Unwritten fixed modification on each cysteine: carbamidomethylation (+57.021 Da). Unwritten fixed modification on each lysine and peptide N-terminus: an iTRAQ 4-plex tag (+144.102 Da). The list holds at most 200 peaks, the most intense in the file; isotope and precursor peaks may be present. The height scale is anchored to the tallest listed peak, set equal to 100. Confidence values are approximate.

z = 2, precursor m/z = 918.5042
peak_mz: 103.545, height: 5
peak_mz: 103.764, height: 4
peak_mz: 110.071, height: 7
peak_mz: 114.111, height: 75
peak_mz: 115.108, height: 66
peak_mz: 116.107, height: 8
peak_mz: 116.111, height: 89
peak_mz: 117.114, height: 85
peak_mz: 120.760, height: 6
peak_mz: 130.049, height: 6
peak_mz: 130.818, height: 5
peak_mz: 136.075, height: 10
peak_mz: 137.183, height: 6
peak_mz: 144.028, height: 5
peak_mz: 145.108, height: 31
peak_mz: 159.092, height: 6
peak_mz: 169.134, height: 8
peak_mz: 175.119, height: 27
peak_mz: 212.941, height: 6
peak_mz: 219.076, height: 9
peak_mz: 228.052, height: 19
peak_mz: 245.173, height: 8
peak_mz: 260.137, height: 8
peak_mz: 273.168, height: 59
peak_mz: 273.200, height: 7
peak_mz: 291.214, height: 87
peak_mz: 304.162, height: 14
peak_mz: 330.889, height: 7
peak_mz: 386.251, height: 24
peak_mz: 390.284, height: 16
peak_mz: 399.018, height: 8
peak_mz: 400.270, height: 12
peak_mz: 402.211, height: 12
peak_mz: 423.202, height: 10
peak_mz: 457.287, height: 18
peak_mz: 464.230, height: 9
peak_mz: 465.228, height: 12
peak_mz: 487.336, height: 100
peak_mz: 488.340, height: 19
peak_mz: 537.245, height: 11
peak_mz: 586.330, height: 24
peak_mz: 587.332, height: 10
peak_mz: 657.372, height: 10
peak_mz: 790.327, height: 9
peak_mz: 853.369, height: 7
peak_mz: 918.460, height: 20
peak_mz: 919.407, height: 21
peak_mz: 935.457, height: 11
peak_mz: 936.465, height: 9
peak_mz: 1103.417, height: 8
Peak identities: 114.111: reporter ion; 115.108: reporter ion; 116.107: reporter ion; 116.111: reporter ion; 117.114: reporter ion; 136.075: imm. Y; 145.108: whole tag; 245.173: a1; 273.168: b1; 291.214: y1; 386.251: b2; 390.284: y2; 457.287: b3; 487.336: y3; 488.340: y3 M+1; 586.330: b4; 587.332: b4 M+1; 657.372: b5; 935.457: b7; 936.465: b7 M+1
Sequence: QIAEAYDVLSDPVK (confidence 99%)
Modified residues: only the fixed ones
Monoisotopic mass: 1834.9920 Da
Matched intensity: 72%
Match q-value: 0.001
From protein: DnaJ homolog subfamily B member 13 (Dnajb13, Q80Y75)
Residues: 47-60
Organism: Mus musculus
Order not shown by the fragments: Y6-D7, V8-D11

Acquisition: The sample was sourced from Mus musculus. Sample conditions: material: sperm; itraq mix: Cmtm4 knockout and wild type. Proteins were subjected to digestion with trypsin. The data come from Q Exactive.